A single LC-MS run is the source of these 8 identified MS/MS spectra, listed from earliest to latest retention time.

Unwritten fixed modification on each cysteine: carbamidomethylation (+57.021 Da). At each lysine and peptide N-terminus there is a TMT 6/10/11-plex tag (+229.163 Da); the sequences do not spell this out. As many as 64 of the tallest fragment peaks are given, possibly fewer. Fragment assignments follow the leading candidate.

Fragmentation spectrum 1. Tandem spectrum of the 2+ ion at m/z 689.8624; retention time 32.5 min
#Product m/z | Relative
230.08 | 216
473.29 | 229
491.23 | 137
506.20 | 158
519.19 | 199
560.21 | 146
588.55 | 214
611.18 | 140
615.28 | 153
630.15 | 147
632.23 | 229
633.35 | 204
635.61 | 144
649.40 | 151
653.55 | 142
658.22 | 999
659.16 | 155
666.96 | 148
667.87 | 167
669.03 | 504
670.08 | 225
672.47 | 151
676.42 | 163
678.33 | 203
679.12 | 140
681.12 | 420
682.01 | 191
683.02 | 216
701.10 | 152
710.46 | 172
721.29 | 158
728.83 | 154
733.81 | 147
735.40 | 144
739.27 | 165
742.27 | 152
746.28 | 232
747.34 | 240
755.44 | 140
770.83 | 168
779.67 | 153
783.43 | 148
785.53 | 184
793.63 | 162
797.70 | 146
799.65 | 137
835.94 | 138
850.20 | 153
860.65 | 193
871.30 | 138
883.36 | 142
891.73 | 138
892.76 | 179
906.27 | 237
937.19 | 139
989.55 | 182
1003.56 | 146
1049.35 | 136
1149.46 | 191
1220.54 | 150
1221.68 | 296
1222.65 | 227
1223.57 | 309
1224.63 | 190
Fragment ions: 473.29 y2, 491.23 a2, 519.19 b2, 615.28 y3-18 or b3-17, 632.23 b3, 633.35 y3, 681.12 precursor-18^2, 746.28 b4, 747.34 y4, 906.27 b5, 989.55 y6
Peptide call: CELNCPK, probability 99%

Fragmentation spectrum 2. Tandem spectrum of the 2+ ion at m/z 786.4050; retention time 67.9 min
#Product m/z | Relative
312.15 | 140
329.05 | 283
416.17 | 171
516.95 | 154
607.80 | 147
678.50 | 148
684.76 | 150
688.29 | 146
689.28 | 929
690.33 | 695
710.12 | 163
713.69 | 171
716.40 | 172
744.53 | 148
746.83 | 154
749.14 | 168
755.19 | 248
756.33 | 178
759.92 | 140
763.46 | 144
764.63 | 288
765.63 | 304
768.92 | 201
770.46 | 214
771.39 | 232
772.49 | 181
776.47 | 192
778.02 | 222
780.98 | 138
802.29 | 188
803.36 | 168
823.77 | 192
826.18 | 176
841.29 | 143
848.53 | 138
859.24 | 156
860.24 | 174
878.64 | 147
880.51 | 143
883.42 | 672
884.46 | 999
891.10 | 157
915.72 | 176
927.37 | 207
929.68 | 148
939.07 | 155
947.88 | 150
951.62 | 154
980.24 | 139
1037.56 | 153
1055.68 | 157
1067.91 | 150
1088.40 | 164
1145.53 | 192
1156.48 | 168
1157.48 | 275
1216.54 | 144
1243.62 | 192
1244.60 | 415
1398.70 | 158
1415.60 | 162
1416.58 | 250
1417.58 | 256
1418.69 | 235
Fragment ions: 312.15 y3-17, 329.05 y3, 416.17 b2, 689.28 b5, 770.46 y8, 802.29 b6, 841.29 b7-18, 859.24 b7, 883.42 y9, 1055.68 y11, 1156.48 y12, 1243.62 b11
Peptide call: GETGDLGPMGVPGR, probability 90%

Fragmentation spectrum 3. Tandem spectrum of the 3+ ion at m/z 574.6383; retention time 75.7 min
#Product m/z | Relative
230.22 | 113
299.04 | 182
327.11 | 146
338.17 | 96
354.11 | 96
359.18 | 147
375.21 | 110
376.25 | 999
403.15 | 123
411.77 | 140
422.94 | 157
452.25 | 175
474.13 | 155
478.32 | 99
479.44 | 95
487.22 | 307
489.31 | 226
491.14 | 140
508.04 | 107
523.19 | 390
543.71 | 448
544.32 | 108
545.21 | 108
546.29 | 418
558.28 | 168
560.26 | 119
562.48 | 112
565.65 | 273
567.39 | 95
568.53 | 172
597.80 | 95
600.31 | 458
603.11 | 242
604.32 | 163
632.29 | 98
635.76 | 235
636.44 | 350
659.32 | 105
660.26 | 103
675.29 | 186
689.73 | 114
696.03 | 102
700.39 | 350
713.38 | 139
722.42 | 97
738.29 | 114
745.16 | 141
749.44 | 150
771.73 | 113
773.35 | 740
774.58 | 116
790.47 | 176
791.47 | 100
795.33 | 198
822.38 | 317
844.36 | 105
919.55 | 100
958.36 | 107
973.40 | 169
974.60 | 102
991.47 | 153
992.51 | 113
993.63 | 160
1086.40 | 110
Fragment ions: 338.17 y2, 375.21 y6^2, 422.94 b6^2, 452.25 y3, 478.32 b7-18^2, 487.22 b7^2, 523.19 y4, 543.71 b8^2, 544.32 a3, 600.31 b9^2, 635.76 b10^2, 659.32 b4, 749.44 y6, 773.35 b5, 844.36 b6, 973.40 b7
Peptide call: VQDSNAEILANYR, probability 99%

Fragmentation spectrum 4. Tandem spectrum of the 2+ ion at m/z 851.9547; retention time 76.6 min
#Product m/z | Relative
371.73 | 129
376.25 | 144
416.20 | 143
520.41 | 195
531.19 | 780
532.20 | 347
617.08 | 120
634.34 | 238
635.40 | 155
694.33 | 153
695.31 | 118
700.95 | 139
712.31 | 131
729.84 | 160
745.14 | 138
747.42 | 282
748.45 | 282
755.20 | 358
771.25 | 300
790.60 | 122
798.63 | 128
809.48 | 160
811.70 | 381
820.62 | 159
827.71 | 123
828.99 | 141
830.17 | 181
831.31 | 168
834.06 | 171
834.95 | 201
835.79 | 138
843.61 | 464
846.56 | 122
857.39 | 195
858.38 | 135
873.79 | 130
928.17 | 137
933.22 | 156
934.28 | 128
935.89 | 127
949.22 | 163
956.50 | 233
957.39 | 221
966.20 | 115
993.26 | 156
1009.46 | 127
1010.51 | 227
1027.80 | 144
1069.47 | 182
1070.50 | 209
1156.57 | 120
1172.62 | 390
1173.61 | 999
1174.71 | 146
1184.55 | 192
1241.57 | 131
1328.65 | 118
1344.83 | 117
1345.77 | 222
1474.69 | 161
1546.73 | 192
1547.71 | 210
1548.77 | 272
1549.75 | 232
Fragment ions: 376.25 y1, 416.20 b2, 520.41 y3, 531.19 b3, 532.20 b3 iso1, 634.34 y4, 694.33 b4, 747.42 y5, 846.56 y6, 857.39 b5, 858.38 b5 iso1, 956.50 b6, 1009.46 y7, 1069.47 b7, 1172.62 y8
Peptide call: EGDYYVLNGSK, probability 99%

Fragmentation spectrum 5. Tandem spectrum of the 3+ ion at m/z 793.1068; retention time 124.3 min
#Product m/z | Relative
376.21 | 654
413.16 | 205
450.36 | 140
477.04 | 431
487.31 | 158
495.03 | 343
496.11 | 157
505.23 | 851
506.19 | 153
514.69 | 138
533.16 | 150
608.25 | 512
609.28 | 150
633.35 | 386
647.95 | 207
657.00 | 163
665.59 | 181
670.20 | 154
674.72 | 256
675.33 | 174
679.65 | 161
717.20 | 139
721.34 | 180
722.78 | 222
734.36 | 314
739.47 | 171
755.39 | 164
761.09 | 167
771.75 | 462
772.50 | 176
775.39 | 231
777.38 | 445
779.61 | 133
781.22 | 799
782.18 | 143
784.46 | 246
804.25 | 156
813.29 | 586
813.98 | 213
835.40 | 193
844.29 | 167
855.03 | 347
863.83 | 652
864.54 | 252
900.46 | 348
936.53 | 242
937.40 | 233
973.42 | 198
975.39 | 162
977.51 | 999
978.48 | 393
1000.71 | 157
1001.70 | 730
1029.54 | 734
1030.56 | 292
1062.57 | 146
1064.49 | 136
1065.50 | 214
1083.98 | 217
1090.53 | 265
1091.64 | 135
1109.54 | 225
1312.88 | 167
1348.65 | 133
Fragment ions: 376.21 y1, 505.23 y2, 506.19 y2 iso1, 633.35 y3, 647.95 b10-18^2, 657.00 b10^2, 674.72 y10^2, 721.34 b11^2, 734.36 y4, 739.47 y11^2, 771.75 b12^2, 813.29 b13-18^2, 835.40 y5, 863.83 b14-18^2, 900.46 b6, 936.53 y6, 1001.70 b16^2, 1029.54 b7, 1030.56 b7 iso1, 1065.50 y7, 1348.65 y10
Peptide call: ITLTEIEPSVETTTQEK, probability 99%

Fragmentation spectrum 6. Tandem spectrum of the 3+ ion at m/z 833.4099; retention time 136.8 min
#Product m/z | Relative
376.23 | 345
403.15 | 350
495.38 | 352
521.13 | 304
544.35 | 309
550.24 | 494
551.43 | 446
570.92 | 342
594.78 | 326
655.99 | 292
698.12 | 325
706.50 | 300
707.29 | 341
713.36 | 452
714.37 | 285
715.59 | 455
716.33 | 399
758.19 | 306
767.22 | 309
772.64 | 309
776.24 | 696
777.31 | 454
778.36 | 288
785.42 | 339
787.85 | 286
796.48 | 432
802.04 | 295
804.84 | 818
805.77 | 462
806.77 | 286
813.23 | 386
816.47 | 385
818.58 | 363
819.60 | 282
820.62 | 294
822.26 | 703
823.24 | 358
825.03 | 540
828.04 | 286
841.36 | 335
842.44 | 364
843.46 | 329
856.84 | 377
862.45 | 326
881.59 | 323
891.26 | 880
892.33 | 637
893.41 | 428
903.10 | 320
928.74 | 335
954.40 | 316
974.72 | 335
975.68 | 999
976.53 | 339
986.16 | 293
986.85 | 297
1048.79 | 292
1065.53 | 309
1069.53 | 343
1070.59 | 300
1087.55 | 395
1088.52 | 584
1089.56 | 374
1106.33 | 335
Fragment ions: 403.15 y3, 550.24 y4, 594.78 b9^2, 655.99 y10^2, 706.50 y11^2, 713.36 y5, 776.24 b5, 777.31 b5 iso1, 804.84 y13^2, 820.62 b13-18^2, 841.36 y6, 891.26 b6, 892.33 b6 iso1, 954.40 y7, 1048.79 b16^2, 1087.55 b8
Peptide call: DACTVDPVTNQNLQYFLDR, probability 99%

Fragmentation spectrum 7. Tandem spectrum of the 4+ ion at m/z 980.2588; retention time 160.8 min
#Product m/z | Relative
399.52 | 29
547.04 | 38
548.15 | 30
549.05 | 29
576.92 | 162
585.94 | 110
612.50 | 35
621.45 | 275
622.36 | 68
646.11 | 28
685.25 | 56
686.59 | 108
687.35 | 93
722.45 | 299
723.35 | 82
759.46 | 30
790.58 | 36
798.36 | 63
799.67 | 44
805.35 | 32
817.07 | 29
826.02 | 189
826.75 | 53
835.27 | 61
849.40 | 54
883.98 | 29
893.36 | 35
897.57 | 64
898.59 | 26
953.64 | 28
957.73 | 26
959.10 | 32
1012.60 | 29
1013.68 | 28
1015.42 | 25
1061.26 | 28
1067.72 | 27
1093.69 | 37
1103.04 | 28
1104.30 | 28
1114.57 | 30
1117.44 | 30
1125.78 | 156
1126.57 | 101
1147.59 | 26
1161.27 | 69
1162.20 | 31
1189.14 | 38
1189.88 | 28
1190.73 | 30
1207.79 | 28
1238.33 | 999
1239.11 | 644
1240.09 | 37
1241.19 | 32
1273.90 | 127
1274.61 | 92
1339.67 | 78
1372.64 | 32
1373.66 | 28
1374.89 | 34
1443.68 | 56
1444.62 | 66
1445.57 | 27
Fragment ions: 585.94 b9^2 or b3, 621.45 b10^2, 685.25 b4, 722.45 b12^2, 798.36 b5, 897.57 b6, 898.59 b6 iso1, 1012.60 b7, 1125.78 y21^2, 1238.33 y24^2, 1273.90 y25^2, 1372.64 b11, 1373.66 b11 iso1, 1443.68 b12
Peptide call: QVEVIVDTGAMAPGAPQVQAEEAELTVEAGHTATLR, probability 90%

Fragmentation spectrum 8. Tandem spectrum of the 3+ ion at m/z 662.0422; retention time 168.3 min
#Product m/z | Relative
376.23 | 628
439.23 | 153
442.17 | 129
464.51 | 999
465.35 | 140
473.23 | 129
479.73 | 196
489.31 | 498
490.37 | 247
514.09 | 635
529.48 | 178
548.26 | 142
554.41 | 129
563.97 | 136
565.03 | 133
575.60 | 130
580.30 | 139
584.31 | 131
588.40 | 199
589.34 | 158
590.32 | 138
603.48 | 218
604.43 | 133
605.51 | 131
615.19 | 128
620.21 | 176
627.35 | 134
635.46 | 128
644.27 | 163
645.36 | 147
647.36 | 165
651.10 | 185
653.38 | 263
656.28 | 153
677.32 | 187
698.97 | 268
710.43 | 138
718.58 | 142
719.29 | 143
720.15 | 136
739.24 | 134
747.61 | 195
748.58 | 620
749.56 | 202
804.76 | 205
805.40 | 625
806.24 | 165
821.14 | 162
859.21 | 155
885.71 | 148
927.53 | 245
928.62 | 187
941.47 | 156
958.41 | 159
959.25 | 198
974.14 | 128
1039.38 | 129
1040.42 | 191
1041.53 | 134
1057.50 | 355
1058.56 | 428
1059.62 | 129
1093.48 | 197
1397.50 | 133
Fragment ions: 376.23 y1, 489.31 y2, 584.31 y3-18, 588.40 y9^2, 656.28 precursor-18^3, 710.43 y11^2, 748.58 b12^2, 805.40 b13^2, 1093.48 b8
Peptide call: TAYLMGLNSSDLLK, probability 98%

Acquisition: Species: Homo sapiens. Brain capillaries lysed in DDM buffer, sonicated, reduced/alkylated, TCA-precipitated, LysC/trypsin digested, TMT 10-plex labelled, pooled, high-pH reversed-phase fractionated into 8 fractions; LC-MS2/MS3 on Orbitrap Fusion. Digestion enzyme: trypsin. The measurements used Orbitrap Fusion as the mass spectrometer and CID for fragmentation. Expect fragment mass errors of up to 0.5 m/z.